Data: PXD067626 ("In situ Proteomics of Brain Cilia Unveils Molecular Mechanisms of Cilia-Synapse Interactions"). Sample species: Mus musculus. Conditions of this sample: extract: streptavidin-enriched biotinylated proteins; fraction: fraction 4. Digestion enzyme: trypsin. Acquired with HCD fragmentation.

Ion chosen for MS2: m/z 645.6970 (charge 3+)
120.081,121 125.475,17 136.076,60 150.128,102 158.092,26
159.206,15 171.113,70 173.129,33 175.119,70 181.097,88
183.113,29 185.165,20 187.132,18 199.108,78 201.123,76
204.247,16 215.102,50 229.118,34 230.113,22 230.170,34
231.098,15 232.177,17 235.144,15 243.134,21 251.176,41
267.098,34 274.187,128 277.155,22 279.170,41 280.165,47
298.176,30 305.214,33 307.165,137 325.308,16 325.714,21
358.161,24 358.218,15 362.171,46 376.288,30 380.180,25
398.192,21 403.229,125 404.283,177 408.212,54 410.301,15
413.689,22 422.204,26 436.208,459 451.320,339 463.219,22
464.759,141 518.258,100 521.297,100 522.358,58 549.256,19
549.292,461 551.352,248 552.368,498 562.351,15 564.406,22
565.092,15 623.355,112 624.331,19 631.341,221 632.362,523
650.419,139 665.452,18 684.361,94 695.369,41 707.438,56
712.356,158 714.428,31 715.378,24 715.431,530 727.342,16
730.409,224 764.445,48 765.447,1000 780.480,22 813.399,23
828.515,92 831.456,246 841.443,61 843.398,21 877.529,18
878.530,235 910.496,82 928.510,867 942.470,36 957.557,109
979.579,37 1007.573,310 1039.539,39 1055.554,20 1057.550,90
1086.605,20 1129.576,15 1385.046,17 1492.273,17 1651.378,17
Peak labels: F immonium = 120.081 | y1-NH3 = 158.092 | int. PT-CO = 171.113 | int. TV-CO = 173.129 | y1 = 175.119 | int. PT-H2O = 181.097 | int. TV-H2O = 183.113 | int. PT = 199.108 | int. TV = 201.123 | int. VD = 215.102 | int. DL = 229.118 | int. LE = 243.134 | y2 = 274.187 | int. PTV-H2O = 280.165 | int. PTV = 298.176 | tag ion = 305.214 | y5-H2O++ = 307.165 | int. DLE = 358.161 | int. FVD = 362.171 | a1 = 376.288 | y3 = 403.229 | b1 = 404.283 | y8++ = 464.759 | y4 = 518.258 | b2 = 551.352 | y5 = 631.341 | b3 = 650.419 | y12-NH3++ = 684.361 | y6 = 730.409 | b4 = 765.447 | y7 = 831.456 | b5 = 878.530 | y8-H2O = 910.496 | y8 = 928.510 | a6 = 979.579 | b6 = 1007.573 | y9-H2O = 1039.539 | y9 = 1057.550 | b7-H2O = 1086.605
Proposed sequence: [TMTpro]-VFVDLEPTVIDEVR
Certainty: very strong, 99%
Runners-up: none
Modifications: a TMTpro tag on the N-terminus
Molecular formula: C82[13C]7H144N18[15N]2O27
Theoretical neutral mass: 1934.0685 Da
Intensity explained: 54%
Cleavages seen: 13 of 13
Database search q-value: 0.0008